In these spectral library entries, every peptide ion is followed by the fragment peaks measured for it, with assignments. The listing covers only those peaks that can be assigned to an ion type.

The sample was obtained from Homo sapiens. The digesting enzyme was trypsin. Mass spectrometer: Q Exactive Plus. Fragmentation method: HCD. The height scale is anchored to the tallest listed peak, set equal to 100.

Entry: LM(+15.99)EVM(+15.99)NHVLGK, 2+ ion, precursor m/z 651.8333
102.055(21.1%) [Imm-E]
110.072(22.8%) [Imm-H]
129.102(77.2%) [y1-18]
130.086(19.3%) [y1-17]
147.113(41.0%) [y1]
186.124(16.8%) [y2-18]
197.129(38.3%) [b2-64]
204.134(100.0%) [y2]
261.127(52.1%) [b2]
317.219(50.3%) [y3]
326.171(15.1%) [b3-64]
390.169(30.1%) [b3]
416.288(13.7%) [y4]
563.291(27.4%) [y10-64(2+)]
595.287(26.4%) [y10(2+)]
619.832(54.2%) [prec-64(2+)]
642.827(16.5%) [prec-18(2+)]
750.428(16.9%) [y7-64]
814.425(27.0%) [y7]
913.487(18.8%) [y8]
922.445(13.7%) [b8-64]
978.537(25.4%) [y9-64]
986.440(12.1%) [b8]
1042.537(43.3%) [y9]
1099.528(11.3%) [b9]
Certainty: 99%

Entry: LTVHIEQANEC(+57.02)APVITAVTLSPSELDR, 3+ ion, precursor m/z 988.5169
213.159(6.1%) [int. VI]
215.139(7.2%) [b2]
244.093(6.9%) [int. NE]
268.165(12.7%) [int. APV]
310.212(20.5%) [int. PVI]
403.231(8.2%) [y3]
411.259(8.3%) [int. PVIT]
451.265(6.8%) [b4]
482.298(8.2%) [int. PVITA]
564.349(7.9%) [b5]
568.291(8.6%) [b10(2+)]
648.308(8.3%) [b11(2+)]
683.820(10.9%) [b12(2+)]
693.388(7.2%) [b6]
716.357(66.9%) [y6]
732.351(11.9%) [b13(2+)]
773.377(7.8%) [b14-17(2+)]
781.886(19.6%) [b14(2+)]
803.390(100.0%) [y7]
821.454(9.0%) [b7]
879.946(11.5%) [b16-18(2+)]
888.949(10.3%) [b16(2+)]
892.491(14.4%) [b8]
916.475(51.1%) [y8]
924.467(8.6%) [b17(2+)]
1006.539(10.7%) [b9]
1017.523(82.1%) [y9]
1116.591(53.9%) [y10]
1135.573(12.9%) [b10]
1187.631(27.2%) [y11]
1288.677(42.5%) [y12]
1295.614(15.2%) [b11]
1338.645(6.9%) [a12]
1349.631(6.9%) [b12-17]
1366.644(61.1%) [b12]
1401.758(19.0%) [y13]
1562.774(16.1%) [b14]
1597.878(19.0%) [y15]
1675.858(10.0%) [b15]
Certainty: 99%